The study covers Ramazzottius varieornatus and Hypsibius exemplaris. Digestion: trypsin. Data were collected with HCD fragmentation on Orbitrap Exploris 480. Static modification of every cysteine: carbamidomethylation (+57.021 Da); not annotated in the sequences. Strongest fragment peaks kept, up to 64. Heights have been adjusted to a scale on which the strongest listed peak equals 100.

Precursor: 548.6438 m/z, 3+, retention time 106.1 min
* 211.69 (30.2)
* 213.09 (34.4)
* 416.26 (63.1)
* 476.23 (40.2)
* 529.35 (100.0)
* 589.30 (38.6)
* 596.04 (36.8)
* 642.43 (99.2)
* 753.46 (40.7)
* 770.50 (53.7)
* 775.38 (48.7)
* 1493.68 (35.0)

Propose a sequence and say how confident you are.
SQLM[Oxidation]LADVQLLQLR
Estimated confidence: 99%

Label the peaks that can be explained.
y3 = 416.26; b4 = 476.23; y4 = 529.35; b5 = 589.30; y5 = 642.43; y6-17 = 753.46; y6 = 770.50; b7 = 775.38

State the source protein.
Uncharacterized protein (RvY_18949-1, A0A1D1W7N0, Ramazzottius varieornatus), residues 142 to 155.